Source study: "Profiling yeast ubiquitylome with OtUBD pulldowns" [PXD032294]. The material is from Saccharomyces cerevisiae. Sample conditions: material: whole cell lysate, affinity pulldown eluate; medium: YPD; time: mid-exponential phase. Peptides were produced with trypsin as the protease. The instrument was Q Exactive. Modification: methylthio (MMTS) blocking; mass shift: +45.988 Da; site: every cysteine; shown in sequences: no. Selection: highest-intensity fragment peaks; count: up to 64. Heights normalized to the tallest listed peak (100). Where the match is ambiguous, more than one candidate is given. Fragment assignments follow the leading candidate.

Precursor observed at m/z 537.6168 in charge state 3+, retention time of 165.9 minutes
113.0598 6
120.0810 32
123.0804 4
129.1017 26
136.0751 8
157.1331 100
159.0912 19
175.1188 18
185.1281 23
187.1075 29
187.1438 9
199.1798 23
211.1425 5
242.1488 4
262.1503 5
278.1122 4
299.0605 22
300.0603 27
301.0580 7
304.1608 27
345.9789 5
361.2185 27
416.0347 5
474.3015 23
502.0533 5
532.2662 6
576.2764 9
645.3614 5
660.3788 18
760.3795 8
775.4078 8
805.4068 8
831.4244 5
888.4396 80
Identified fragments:
- 175.1188: y1
- 262.1503: y2
- 361.2185: y3
- 474.3015: y4
- 660.3788: y5
- 775.4078: y6
- 185.1281: b2
- 576.2764: b5
- 157.1331: a2
- 187.1075: int. VS
- 278.1122: int. YN
- 120.0810: imm. F
- 136.0751: imm. Y
- 159.0912: imm. W
Rank 1: AIYNNLFDWIVSR
Estimated probability: 99%
Modified residues: none
Mass error: +2.0 ppm
Explained intensity: 53%
Bonds covered: 8 of 12
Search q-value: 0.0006
From protein: Myosin-5 (MYO5, Q04439)
Residues: 378-390
Observed mass: 1609.829 Da